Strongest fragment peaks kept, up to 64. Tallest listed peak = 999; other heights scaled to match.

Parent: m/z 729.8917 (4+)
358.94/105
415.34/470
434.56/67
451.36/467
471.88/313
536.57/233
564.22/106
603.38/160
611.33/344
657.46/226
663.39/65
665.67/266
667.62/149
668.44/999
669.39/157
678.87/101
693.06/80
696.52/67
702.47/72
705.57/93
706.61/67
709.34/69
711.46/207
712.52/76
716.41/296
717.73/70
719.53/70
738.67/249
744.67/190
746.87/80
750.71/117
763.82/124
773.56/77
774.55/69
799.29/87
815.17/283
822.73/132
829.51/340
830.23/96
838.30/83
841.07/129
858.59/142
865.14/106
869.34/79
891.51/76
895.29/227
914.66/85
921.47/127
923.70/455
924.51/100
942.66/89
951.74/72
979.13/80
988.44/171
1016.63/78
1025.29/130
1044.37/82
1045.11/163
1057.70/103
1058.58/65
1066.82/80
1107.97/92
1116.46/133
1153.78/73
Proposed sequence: [+304.2071]-AINILLEGNSDTTSWETVGC[+57.0215]K[+304.2071]
ID confidence: 99%
Alternative assignments: none found
PTMs: a TMTpro tag on the N-terminus, carbamidomethylation on C20 and a TMTpro tag on K21; Calculated monoisotopic mass: 2915.5196 Da; Mass error: +6.2 ppm; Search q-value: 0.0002; Species: Homo sapiens; Measured neutral mass: 2915.538 Da; Order not shown by the fragments: A1-N3, G8-S10, D11-T12, T13-E16, T17-V18
Explained peaks: b5++ at 415.34; y1+ at 451.36; b6++ at 471.88; b3+ at 603.38; y2+ at 611.33; b10++ at 665.67; y3+ at 668.44; y3+ isotope at 669.39; b4+ at 716.41; b12++ at 773.56; b13-H2O++ at 815.17; b5+ at 829.51; b14-H2O++ at 858.59; a6+ or y14-H2O++ at 914.66; y14++ at 923.70; b6+ at 942.66; y15-H2O++ at 979.13; y15++ at 988.44; b16++ at 1025.29; y16++ at 1044.37; b19++ at 1153.78

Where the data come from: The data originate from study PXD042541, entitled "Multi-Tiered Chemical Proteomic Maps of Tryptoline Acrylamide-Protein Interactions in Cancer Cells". The sample was prepared from Homo sapiens. Sample details: strain: Ramos; material: cells. Protein cleavage by trypsin. Peptides were fragmented with CID. Fragments were measured at unit resolution, so match them within 0.5 m/z.